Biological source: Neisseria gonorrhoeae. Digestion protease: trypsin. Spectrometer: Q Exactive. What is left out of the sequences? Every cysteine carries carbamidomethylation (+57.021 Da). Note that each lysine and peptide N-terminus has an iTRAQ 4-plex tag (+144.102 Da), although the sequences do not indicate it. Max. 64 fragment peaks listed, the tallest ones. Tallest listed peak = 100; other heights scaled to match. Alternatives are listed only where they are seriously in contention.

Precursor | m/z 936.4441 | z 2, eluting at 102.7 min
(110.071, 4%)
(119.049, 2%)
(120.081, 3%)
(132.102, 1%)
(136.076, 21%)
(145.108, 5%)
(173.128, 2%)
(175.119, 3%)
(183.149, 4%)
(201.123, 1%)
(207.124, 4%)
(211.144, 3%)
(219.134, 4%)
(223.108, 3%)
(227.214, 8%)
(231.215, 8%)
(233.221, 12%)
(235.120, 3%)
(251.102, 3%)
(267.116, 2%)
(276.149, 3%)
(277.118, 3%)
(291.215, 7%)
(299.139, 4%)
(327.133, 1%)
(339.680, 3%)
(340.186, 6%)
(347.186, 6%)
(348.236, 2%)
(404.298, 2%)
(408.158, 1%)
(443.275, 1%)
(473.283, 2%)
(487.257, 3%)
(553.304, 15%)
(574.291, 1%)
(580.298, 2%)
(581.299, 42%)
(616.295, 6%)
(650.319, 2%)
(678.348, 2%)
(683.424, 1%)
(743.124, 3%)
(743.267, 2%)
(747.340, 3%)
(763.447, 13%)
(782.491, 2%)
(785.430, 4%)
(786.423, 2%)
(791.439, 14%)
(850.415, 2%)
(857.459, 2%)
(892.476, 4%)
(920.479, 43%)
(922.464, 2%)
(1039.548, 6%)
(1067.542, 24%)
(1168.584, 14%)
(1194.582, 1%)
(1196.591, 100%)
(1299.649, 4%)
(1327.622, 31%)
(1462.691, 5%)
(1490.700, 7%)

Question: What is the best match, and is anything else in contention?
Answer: MAPHPLEFEMYYSL - 99%

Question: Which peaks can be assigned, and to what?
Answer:
imm H	110.07
imm F	120.08
y1	132.10
imm Y	136.08
whole tag	145.11
PL-CO internal	183.15
y2-H2O	201.12
PH-CO internal	207.12
PL internal	211.14
y2	219.13
YS-CO internal	223.11
PH internal	235.12
YS internal	251.10
b1	276.15
EF internal	277.12
YY-CO internal	299.14
YY internal	327.13
PLE internal	340.19
b2	347.19
FEM internal	408.16
PLEF internal	487.26
a4	553.30
b4	581.30
PLEFE internal	616.30
b5	678.35
PLEFEM internal	747.34
b6	791.44
b7	920.48
a8	1039.55
b8	1067.54
b9	1196.59
b10	1327.62
a11	1462.69
b11	1490.70

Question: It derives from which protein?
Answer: Glutamine synthetase (glnA, P25821), residues 459 to 472; the same sequence is also encoded elsewhere (other genes: 1).